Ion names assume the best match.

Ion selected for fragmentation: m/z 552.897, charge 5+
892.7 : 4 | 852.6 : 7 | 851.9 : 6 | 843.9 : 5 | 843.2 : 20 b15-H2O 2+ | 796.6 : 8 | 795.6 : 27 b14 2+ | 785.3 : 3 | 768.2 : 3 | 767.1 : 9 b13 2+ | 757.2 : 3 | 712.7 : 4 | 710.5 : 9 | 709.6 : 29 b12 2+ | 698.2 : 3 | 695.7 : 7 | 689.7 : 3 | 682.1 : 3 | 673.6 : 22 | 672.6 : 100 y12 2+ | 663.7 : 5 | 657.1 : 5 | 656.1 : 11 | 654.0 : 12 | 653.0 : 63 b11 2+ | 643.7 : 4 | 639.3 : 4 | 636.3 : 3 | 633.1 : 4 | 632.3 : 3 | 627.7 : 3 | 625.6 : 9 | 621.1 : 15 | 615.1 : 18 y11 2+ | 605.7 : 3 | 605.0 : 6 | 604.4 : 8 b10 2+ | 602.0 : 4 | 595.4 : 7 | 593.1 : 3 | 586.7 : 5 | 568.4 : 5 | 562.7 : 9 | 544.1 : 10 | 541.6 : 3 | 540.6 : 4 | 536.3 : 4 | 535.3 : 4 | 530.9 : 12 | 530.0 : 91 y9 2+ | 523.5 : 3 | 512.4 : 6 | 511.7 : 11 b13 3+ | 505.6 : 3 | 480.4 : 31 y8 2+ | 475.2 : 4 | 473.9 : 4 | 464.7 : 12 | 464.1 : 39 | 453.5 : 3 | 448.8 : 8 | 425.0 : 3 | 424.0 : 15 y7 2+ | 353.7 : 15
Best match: DFIDHLTHIDPIDGIVLIDKDSLR
Estimated confidence: very likely, 90%
Modifications: none
Chemical formula: C124H198N32O39
Explained intensity: 55%
Bond coverage: 8 of 23
Observed mass: 2759.449 Da

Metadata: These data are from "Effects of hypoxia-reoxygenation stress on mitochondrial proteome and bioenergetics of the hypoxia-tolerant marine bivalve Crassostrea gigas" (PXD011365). The sample derives from Magallana gigas. Experimental condition: material: gill mitochondria; extract: phosphoprotein-enriched mitochondrial proteins. The sample was digested using trypsin. Fragment m/z values are accurate only to about 0.5.